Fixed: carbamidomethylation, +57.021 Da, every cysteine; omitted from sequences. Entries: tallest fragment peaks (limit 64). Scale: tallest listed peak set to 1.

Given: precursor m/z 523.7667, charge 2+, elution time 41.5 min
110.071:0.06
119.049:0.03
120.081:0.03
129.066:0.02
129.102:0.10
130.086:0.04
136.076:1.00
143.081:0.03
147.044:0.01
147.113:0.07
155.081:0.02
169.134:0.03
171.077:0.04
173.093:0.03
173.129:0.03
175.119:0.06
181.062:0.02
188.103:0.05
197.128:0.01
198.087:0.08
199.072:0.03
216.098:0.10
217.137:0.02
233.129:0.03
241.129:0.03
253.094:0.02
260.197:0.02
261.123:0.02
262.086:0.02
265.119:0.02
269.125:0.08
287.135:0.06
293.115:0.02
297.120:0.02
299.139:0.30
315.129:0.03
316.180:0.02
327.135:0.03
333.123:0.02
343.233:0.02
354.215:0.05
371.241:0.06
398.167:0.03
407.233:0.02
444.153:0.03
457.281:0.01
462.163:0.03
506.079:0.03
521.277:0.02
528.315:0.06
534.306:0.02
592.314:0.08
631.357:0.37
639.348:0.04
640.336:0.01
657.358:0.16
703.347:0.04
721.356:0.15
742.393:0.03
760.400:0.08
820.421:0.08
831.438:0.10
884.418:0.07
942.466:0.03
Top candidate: NTAEPYPVR (99%)
Modified residues: none
Intensity explained: 55%
Bonds covered: 6 of 8
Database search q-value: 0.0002
Fragment ions: 136.076 (imm Y), 155.081 (int TA-H2O), 169.134 (int PV-CO), 173.093 (int TA), 175.119 (y1+), 188.103 (a2+), 197.128 (int PV), 198.087 (b2-H2O+), 199.072 (b2-NH3+), 216.098 (b2+), 233.129 (int PY-CO), 261.123 (int PY), 269.125 (b3-H2O+), 287.135 (b3+), 316.180 (y5++), 354.215 (y3-NH3+), 371.241 (y3+), 398.167 (b4-H2O+), 534.306 (y4+), 631.357 (y5+), 742.393 (y6-H2O+), 760.400 (y6+), 831.438 (y7+)
Probable co-eluting peptide: YYEANM[+15.9949]IK, 2+, precursor 524.24. Ions: 147.113 (y1+), 260.197 (y2+), 327.135 (b2+), 407.233 (y3+), 521.277 (y4+), 592.314 (y5+), 721.356 (y6+), 884.418 (y7+)

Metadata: Sample: Bombyx mori. The sample: material: whole animal; time: egg, freshly laid (white); stage: egg. Peptides were generated by digestion with trypsin. Data were collected with HCD fragmentation on Orbitrap Exploris 480.